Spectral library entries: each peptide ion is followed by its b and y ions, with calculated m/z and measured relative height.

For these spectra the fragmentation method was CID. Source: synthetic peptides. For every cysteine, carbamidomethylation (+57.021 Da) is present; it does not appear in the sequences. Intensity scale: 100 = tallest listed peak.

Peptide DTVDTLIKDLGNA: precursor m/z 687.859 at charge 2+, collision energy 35
	[204.0979,2] (y(2))
	[217.0819,3] (b(2))
	[261.1194,12] (y(3))
	[316.1503,4] (b(3))
	[374.2034,4] (y(4))
	[431.1772,6] (b(4))
	[443.7477,2] (b(8) 2+)
	[472.7742,2] (y(9) 2+)
	[489.2303,8] (y(5))
	[501.2611,2] (b(9) 2+)
	[530.2877,5] (y(10) 2+)
	[532.2249,14] (b(5))
	[557.8032,11] (b(10) 2+)
	[579.8219,10] (y(11) 2+)
	[586.3139,11] (b(11) 2+)
	[617.3253,74] (y(6))
	[630.3457,10] (y(12) 2+)
	[643.3353,100] (b(12) 2+)
	[645.3090,52] (b(6))
	[730.4094,85] (y(7))
	[758.3931,47] (b(7))
	[843.4935,20] (y(8))
	[886.4880,6] (b(8))
	[944.5411,14] (y(9))
	[1001.5150,10] (b(9))
	[1059.5681,19] (y(10))
	[1114.5990,56] (b(10))
	[1158.6365,5] (y(11))
	[1171.6205,22] (b(11))

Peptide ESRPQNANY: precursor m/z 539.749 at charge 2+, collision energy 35
	[182.0812,19] (y(1))
	[296.1241,29] (y(2))
	[299.6508,2] (b(5) 2+)
	[367.1612,7] (y(3))
	[373.1830,23] (b(3))
	[392.1908,5] (b(7) 2+)
	[431.7119,8] (y(7) 2+)
	[449.2123,100] (b(8) 2+)
	[475.2279,5] (y(8) 2+)
	[481.2041,8] (y(4))
	[598.2944,12] (b(5))
	[706.3155,25] (y(6))
	[712.3373,11] (b(6))
	[783.3744,32] (b(7))
	[862.4166,6] (y(7))
	[897.4173,18] (b(8))

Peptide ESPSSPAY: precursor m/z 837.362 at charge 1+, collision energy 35
	[350.1711,23] (y(3))
	[437.2031,5] (y(4))
	[488.1987,6] (b(5))
	[585.2515,4] (b(6))
	[621.2878,100] (y(6))
	[656.2886,11] (b(7))

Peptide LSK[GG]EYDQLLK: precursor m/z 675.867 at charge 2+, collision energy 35
	[201.1234,1] (b(2))
	[260.1969,9] (y(2))
	[368.1872,3] (b(5) 2+)
	[373.2809,11] (y(3))
	[390.2185,2] (y(6) 2+)
	[425.7007,15] (b(6) 2+)
	[443.2613,15] (b(3))
	[454.7398,3] (y(7) 2+)
	[489.7300,4] (b(7) 2+)
	[501.3395,28] (y(4))
	[546.2720,8] (b(8) 2+)
	[572.3038,14] (b(4))
	[575.8088,100] (y(8) 2+)
	[602.8140,8] (b(9) 2+)
	[616.3665,21] (y(5))
	[619.3248,91] (y(9) 2+)
	[735.3672,10] (b(5))
	[779.4298,35] (y(6))
	[850.3941,18] (b(6))
	[908.4724,61] (y(7))
	[978.4527,5] (b(7))
	[1091.5367,12] (b(8))
	[1150.6102,4] (y(8))
	[1204.6208,19] (b(9))
	[1237.6423,2] (y(9))

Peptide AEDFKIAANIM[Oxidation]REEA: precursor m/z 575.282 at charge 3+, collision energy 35
	[201.0870,9] (b(2))
	[219.0975,1] (y(2))
	[316.1139,3] (b(3))
	[326.1420,1] (y(5) 2+)
	[382.6840,7] (y(6) 2+)
	[423.7214,1] (b(8) 2+)
	[439.7055,3] (y(7) 2+)
	[463.1823,2] (b(4))
	[475.2240,5] (y(8) 2+)
	[480.7429,5] (b(9) 2+)
	[504.2412,11] (y(4))
	[510.7426,3] (y(9) 2+)
	[537.2849,12] (b(10) 2+)
	[591.2773,1] (b(5))
	[610.8026,2] (b(11) 2+)
	[631.3321,6] (y(11) 2+)
	[651.2767,22] (y(5))
	[688.8532,4] (b(12) 2+)
	[704.3614,9] (b(6))
	[753.3745,32] (b(13) 2+)
	[762.3798,100] (y(13) 2+)
	[764.3607,7] (y(6))
	[775.3985,4] (b(7))
	[817.8958,51] (b(14) 2+)
	[826.9011,4] (y(14) 2+)
	[846.4356,5] (b(8))
	[878.4036,2] (y(7))
	[949.4407,1] (y(8))
	[960.4785,10] (b(9))

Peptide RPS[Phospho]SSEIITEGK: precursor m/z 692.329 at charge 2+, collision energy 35
	[204.1343,9] (y(2))
	[254.1611,100] (b(2))
	[333.1768,9] (y(3))
	[362.6367,2] (b(6) 2+)
	[395.2213,1] (y(7) 2+)
	[419.1787,3] (b(7) 2+)
	[421.1595,9] (b(3))
	[434.2245,35] (y(4))
	[438.7373,6] (y(8) 2+)
	[475.7208,7] (b(8) 2+)
	[482.2533,3] (y(9) 2+)
	[508.1915,7] (b(4))
	[526.2446,4] (b(9) 2+)
	[547.3086,19] (y(5))
	[565.7525,9] (y(10) 2+)
	[590.7659,7] (b(10) 2+)
	[595.2236,6] (b(5))
	[614.2789,12] (y(11) 2+)
	[619.2767,9] (b(11) 2+)
	[660.3926,40] (y(6))
	[724.2662,5] (b(6))
	[789.4352,3] (y(7))
	[837.3502,14] (b(7))
	[876.4673,7] (y(8))
	[950.4343,17] (b(8))
	[963.4993,20] (y(9))
	[1051.4819,1] (b(9))
	[1130.4977,99] (y(10))
	[1180.5245,9] (b(10))
	[1227.5504,2] (y(11))
	[1237.5460,5] (b(11))

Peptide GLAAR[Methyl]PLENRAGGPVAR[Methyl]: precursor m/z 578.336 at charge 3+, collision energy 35
	[171.1128,1] (b(2))
	[189.1346,5] (y(1))
	[228.6501,1] (y(4) 2+)
	[242.1499,3] (b(3))
	[260.1717,1] (y(2))
	[285.6715,1] (y(6) 2+)
	[313.1870,2] (b(4))
	[399.2407,2] (y(8) 2+)
	[456.2929,100] (y(4))
	[468.7667,4] (b(9) 2+)
	[483.3038,8] (b(5))
	[513.3143,4] (y(5))
	[520.7834,2] (y(10) 2+)
	[546.8173,25] (b(10) 2+)
	[570.3358,19] (y(6))
	[610.8466,2] (b(12) 2+)
	[625.8518,26] (y(12) 2+)
	[639.3573,8] (b(13) 2+)
	[641.3729,21] (y(7))
	[687.8837,3] (b(14) 2+)
	[693.4406,3] (b(7))
	[710.9102,2] (y(13) 2+)
	[737.4178,20] (b(15) 2+)
	[746.4288,3] (y(14) 2+)
	[772.9364,45] (b(16) 2+)
	[781.9473,11] (y(15) 2+)
	[822.4832,48] (b(8))
	[936.5261,1] (b(9))

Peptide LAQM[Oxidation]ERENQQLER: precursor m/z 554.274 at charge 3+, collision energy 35
	[175.1190,1] (y(1))
	[185.1284,6] (b(2))
	[304.1616,3] (y(2))
	[313.1870,2] (b(3))
	[394.2065,1] (y(6) 2+)
	[417.2456,8] (y(3))
	[437.7080,2] (b(7) 2+)
	[458.7278,2] (y(7) 2+)
	[460.2224,3] (b(4))
	[494.7295,3] (b(8) 2+)
	[536.7783,6] (y(8) 2+)
	[545.3042,13] (y(4))
	[589.2650,1] (b(5))
	[601.2996,12] (y(9) 2+)
	[622.7880,5] (b(10) 2+)
	[673.3628,4] (y(5))
	[674.8173,35] (y(10) 2+)
	[679.3301,2] (b(11) 2+)
	[738.8466,100] (y(11) 2+)
	[743.8514,3] (b(12) 2+)
	[745.3661,1] (b(6))
	[774.3652,41] (y(12) 2+)
	[787.4057,2] (y(6))
	[988.4517,1] (b(8))

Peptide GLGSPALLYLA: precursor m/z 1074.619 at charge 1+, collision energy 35
	[366.2024,1] (y(3))
	[479.2864,1] (y(4))
	[483.2562,3] (b(6))
	[592.3705,3] (y(5))
	[596.3402,12] (b(7))
	[709.4243,19] (b(8))
	[760.4603,19] (y(7))
	[847.4924,3] (y(8))
	[872.4876,63] (b(9))
	[904.5139,4] (y(9))
	[985.5717,100] (b(10))
	[1017.5979,2] (y(10))

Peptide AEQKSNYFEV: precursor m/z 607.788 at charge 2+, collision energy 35
	[201.0870,4] (b(2))
	[247.1288,7] (y(2))
	[329.1456,3] (b(3))
	[329.6614,2] (b(6) 2+)
	[394.1973,7] (y(3))
	[411.1931,2] (b(7) 2+)
	[443.7189,1] (y(7) 2+)
	[457.2405,6] (b(4))
	[484.7273,13] (b(8) 2+)
	[507.7482,25] (y(8) 2+)
	[544.2725,6] (b(5))
	[549.2485,100] (b(9) 2+)
	[557.2606,9] (y(4))
	[572.2695,9] (y(9) 2+)
	[658.3155,2] (b(6))
	[671.3035,2] (y(5))
	[758.3356,3] (y(6))
	[821.3788,21] (b(7))
	[886.4305,4] (y(7))
	[968.4472,24] (b(8))
	[1014.4891,8] (y(8))
	[1097.4899,5] (b(9))

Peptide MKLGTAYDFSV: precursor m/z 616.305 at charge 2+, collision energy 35
	[205.1183,36] (y(2))
	[260.1427,21] (b(2))
	[352.1867,14] (y(3))
	[373.2268,14] (b(3))
	[430.2483,14] (b(4))
	[467.2137,21] (y(4))
	[514.2495,14] (b(9) 2+)
	[531.2960,29] (b(5))
	[550.7848,14] (y(10) 2+)
	[557.7655,100] (b(10) 2+)
	[602.3331,43] (b(6))
	[630.2770,21] (y(5))
	[701.3141,21] (y(6))
	[765.3964,64] (b(7))
	[802.3618,14] (y(7))
	[859.3832,21] (y(8))
	[880.4233,50] (b(8))
	[972.4673,86] (y(9))
	[1027.4917,79] (b(9))
	[1100.5623,7] (y(10))
	[1114.5238,21] (b(10))

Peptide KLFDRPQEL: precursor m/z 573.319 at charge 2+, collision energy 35
	[242.1863,9] (b(2))
	[261.1445,11] (y(2))
	[389.2547,4] (b(3))
	[443.2507,24] (b(7) 2+)
	[486.2558,11] (y(4))
	[504.2816,14] (b(4))
	[507.7720,100] (b(8) 2+)
	[509.2718,9] (y(8) 2+)
	[642.3569,12] (y(5))
	[660.3828,6] (b(5))
	[757.4355,6] (b(6))
	[885.4941,14] (b(7))
	[904.4523,22] (y(7))
	[1014.5367,4] (b(8))
	[1017.5364,13] (y(8))

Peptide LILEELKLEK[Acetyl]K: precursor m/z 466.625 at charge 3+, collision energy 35
	[227.1754,10] (b(2))
	[317.2183,1] (y(2))
	[400.7657,3] (y(6) 2+)
	[529.8082,6] (y(8) 2+)
	[586.3503,100] (y(9) 2+)
	[642.8923,6] (y(10) 2+)

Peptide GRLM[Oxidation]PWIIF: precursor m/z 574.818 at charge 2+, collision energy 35
	[166.0863,1] (y(1))
	[279.1703,10] (y(2))
	[392.2544,1] (y(3))
	[435.7364,7] (b(7) 2+)
	[474.2493,7] (b(4))
	[492.2784,100] (b(8) 2+)
	[546.3071,2] (y(8) 2+)
	[675.3865,5] (y(5))
	[757.3814,2] (b(6))
	[870.4655,20] (b(7))
	[983.5495,9] (b(8))